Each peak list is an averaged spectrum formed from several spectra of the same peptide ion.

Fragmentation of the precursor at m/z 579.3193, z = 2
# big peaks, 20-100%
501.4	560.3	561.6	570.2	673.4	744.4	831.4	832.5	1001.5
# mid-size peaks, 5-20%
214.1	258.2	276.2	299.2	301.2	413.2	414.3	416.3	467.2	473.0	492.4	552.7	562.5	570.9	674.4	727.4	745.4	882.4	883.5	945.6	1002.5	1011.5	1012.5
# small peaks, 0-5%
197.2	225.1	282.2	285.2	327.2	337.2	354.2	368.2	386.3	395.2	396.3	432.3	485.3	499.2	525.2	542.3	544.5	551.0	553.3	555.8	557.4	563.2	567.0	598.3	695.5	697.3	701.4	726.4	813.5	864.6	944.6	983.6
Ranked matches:
1. GVGLSALFHEK (confidence 99%)
Formula: C53H84N14O15 | Intensity explained: 74% | Cleavages seen: 9 of 10
Ion assignments:
| m/z | ion |
|---|---|
| 831.4 | y(7)+ |
| 501.4 | y(9)++ |
| 570.2 | precursor-H2O++ |
| 560.3 | y(4)+ |
| 832.5 | y(7)+ isotope |
| 744.4 | y(6)+ |
| 673.4 | y(5)+ |
| 1001.5 | y(9)+ |
| 882.4 | b(9)+ |
| 413.2 | y(3)+ |
| 299.2 | a(4)+ |
| 1002.5 | y(9)+ isotope |
| 492.4 | y(9)-H2O++ |
| 467.2 | b(6)-H2O+ |
| 1011.5 | b(10)+ |
| 674.4 | y(5)+ isotope |
| 214.1 | b(3)+ |
| 416.3 | y(7)++ |
| 883.5 | b(9)+ isotope |
| 258.2 | y(2)-H2O+ |
| 276.2 | y(2)+ |
| 1012.5 | b(10)+ isotope |
| 327.2 | b(4)+ |
| 813.5 | y(7)-H2O+ |
| 726.4 | y(6)-H2O+ |
| 598.3 | b(7)+ |
| 944.6 | y(8)+ |
| 542.3 | y(4)-H2O+ |
| 485.3 | b(6)+ |
| 337.2 | y(5)++ |
| 395.2 | y(3)-H2O+ |

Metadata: The origin of the sample is Schizosaccharomyces pombe. Fragment ions were generated by CID. MS2 resolution: low (0.5 m/z tolerance).